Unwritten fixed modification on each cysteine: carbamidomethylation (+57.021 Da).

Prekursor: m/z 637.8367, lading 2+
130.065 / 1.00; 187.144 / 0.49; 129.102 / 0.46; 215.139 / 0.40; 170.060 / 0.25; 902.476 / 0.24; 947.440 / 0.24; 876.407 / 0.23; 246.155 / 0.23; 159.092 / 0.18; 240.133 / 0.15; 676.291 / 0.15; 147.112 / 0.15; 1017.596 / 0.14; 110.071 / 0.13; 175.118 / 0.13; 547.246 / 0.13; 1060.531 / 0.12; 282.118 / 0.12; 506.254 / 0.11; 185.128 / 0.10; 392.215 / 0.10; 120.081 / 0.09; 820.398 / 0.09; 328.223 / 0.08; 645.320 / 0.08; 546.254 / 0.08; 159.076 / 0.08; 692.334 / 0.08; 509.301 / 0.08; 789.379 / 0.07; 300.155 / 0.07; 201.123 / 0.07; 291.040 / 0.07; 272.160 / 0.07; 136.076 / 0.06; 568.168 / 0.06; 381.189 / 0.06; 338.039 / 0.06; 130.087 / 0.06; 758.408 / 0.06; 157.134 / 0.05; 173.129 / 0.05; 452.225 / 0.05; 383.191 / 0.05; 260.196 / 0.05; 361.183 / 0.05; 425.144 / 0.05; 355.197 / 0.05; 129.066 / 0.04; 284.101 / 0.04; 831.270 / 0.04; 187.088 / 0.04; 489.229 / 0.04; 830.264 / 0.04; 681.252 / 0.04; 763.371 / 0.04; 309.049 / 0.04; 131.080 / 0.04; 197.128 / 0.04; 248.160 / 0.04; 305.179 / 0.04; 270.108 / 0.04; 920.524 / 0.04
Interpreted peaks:
y_1 +R 175.12
y_2 +A 246.16
y_3 +D 361.18
y_5 +GE 547.25
y_6 +E 676.29
y_7 +I 789.38
y_8 +S 876.41
y_9 +A 947.44
y_10 +L 1060.53
b_2 +TL 215.14
b_3 +L 328.22
b_2-18 197.13
a_2 187.14
int LAS 272.16
int IEG 300.16
Top hit: TLLASIEGEDAR, probability 50%; or TLLASLEGEDAR, probability 50%
I/L variants: identical fragment masses.
Precursor neutral mass: 1273.659 Da

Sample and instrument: The proteins had been digested by trypsin. Measured on Q Exactive (HCD).